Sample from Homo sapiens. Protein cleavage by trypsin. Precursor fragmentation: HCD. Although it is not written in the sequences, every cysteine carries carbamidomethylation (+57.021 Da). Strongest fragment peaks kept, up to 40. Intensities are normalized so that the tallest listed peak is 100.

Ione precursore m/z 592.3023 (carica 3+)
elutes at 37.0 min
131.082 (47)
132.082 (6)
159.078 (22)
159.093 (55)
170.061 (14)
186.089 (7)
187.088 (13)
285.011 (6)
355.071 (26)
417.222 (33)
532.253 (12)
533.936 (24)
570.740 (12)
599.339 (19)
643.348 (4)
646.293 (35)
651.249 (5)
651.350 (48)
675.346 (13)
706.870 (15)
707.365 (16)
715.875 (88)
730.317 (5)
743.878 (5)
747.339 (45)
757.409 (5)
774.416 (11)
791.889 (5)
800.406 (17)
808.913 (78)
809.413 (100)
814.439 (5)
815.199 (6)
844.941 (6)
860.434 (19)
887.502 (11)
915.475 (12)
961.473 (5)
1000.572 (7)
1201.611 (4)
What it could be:
1) GTGN(deam)KNKITITNDQNR (possible, 45%)
2) GTGNKN(deam)KITITNDQNR (possible, 45%)
Protein: Endoplasmic reticulum chaperone BiP (HSPA5, P11021)
Location: 517-532
Marked peaks (top candidate): y3 417.222, y4 532.253, y5 646.293, y6 747.339, y7 860.434, y8 961.473, y14 2+ 808.913, b2 159.078, b8 814.439, b9 915.475, b14 2+ 743.878, y6-NH3 730.317, y14-NH3 2+ 800.406, b15-H2O 2+ 791.889, a2 131.082, a9 887.502, y14 2+ 13C 809.413